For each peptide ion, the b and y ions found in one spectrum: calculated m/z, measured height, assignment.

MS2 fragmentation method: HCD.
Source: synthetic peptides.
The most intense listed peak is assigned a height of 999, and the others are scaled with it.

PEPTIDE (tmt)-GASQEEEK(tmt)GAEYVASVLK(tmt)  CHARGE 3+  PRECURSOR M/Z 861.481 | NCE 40
287.192 260 b1+
358.229 240 b2+
376.276 999 y1+
445.261 180 b3+
489.360 529 y2+
573.319 220 b4+
588.428 130 y3+
659.356 140 b8++
675.460 290 y4+
687.867 120 b9++
702.362 260 b5+
723.385 190 b10++
746.497 400 y5+
787.907 500 b11++
811.998 30 y11++
831.405 260 b6+
845.566 150 y6+
869.438 330 b12++
918.973 180 b13++
954.491 110 b14++
960.447 260 b7+
998.007 80 b15++
1008.629 130 y7+
1047.541 30 b16++
1137.672 60 y8+
1265.730 110 y10+
1317.705 40 b8+
1374.727 40 b9+
1574.806 50 b11+

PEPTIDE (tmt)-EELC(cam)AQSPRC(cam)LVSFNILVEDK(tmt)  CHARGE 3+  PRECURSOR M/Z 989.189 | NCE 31
376.276 999 y1+
620.345 250 y3+
832.498 250 y5+
1010.993 250 b15++
1067.535 250 b16++
1295.646 250 b20++

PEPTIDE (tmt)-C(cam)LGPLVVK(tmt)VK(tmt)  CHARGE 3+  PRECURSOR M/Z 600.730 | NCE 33
376.276 666 y1+
390.201 555 b1+
416.805 222 y3++
466.339 555 y4++
475.344 333 y2+
503.285 333 b2+
515.873 333 y5++
560.306 333 b3+
620.941 555 y7++
649.452 999 y8++
663.423 666 b8++
705.994 666 y9++
712.957 444 b9++
770.443 222 b5+
832.602 222 y3+
869.512 222 b6+
931.670 222 y4+

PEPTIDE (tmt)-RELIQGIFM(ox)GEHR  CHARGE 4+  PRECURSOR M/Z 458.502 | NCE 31
156.593 40 y2++
175.119 130 y1+
249.625 40 y4++
258.161 20 b2++
312.178 240 y2+
314.703 20 b3++
323.142 50 y5++
371.245 60 b4++
396.677 90 y6++
435.274 160 b5++
441.220 60 y3+
463.785 999 b6++
498.242 480 y4+
520.327 829 b7++
593.861 460 b8++
645.277 140 y5+
667.379 30 b9++
695.889 30 b10++
741.482 10 b4+
760.411 20 b11++
792.346 70 y6+
926.562 110 b6+
1039.646 40 b7+

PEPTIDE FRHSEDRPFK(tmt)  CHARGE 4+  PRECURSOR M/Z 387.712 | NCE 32
221.121 320 b3++
264.638 100 b4++
304.177 460 b2+
310.702 200 y3++
329.159 120 b5++
376.276 689 y1+
386.672 140 b6++
388.753 410 y4++
391.525 130 b9+++
415.558 110 y8+++
441.236 320 b3+
446.266 819 y5++
464.723 60 b7++
467.591 270 y9+++
510.787 639 y6++
523.344 270 y2+
554.303 999 y7++
620.397 549 y3+
622.833 100 y8++
772.337 120 b6+

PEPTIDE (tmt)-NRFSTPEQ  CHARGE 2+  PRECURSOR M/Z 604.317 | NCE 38
147.076 679 y1+
344.213 90 b1+
367.711 80 b4++
373.172 729 y3+
418.235 200 b5++
466.761 120 b6++
500.314 80 b2+
531.282 999 b7++
647.383 90 b3+
734.415 100 b4+
835.462 200 b5+
864.421 90 y7+
1061.558 200 b7+

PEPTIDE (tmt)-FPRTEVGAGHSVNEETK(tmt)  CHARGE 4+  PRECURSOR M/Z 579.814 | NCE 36
239.165 24 y2++
315.700 73 b3++
376.276 865 y1+
377.239 49 b1+
427.902 707 b10+++
430.745 85 b5++
456.912 999 b11+++
477.323 840 y2+
480.279 49 b6++
489.935 134 b12+++
508.790 24 b7++
527.949 329 b13+++
544.309 256 b8++
570.964 268 b14+++
606.366 670 y3+
613.978 85 b15+++
641.349 670 b10++
679.349 49 y11++
684.865 439 b11++
734.399 195 b12++
735.409 451 y4+
791.420 244 b13++
849.452 889 y5+
948.520 146 y6+
1035.552 61 y7+
1144.631 146 b9+